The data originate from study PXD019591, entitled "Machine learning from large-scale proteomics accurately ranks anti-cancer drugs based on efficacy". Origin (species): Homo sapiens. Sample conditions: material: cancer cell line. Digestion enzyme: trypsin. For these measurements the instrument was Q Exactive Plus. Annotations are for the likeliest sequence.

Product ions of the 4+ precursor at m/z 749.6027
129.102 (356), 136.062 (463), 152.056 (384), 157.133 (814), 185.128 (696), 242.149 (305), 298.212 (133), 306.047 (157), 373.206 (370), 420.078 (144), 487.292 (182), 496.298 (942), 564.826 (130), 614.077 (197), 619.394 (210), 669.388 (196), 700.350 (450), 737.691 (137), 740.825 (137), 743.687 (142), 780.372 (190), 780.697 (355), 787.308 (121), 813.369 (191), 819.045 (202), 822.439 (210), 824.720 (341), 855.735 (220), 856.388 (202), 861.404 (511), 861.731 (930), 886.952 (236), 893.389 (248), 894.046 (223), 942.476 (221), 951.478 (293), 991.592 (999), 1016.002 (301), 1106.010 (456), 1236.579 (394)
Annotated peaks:
373.21 y3 +PEK
669.39 y6 +PAK
991.59 y9 +PPK
496.30 y9²⁺
564.83 y10²⁺ +H
822.44 y14²⁺
886.95 y15²⁺ +E
951.48 y16²⁺ +E
1016.00 y17²⁺ +E
185.13 b2 +AL
298.21 b3 +I
129.10 y1-H2O
242.15 y4-H2O²⁺
487.29 y9-H2O²⁺
942.48 y16-H2O²⁺
1236.58 y21-H3PO4²⁺
157.13 a2
619.39 int PPKPAK
Likeliest peptide: ALIQDQS(ph)EEEEEEEKHPPKPAKPEK
Confidence: 99%
Modifications: phosphorylation on S7 | Formula: C125H200N33O50P | Calculated monoisotopic mass: 2994.3859 Da | Precursor error: -1.4 ppm | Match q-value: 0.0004 | Species: Homo sapiens | Precursor neutral mass: 2994.382 Da | Order not fixed by the main ion series: A1-L2, Q4-E8, E12-K15, P17-K19, P20-K22, P23-K25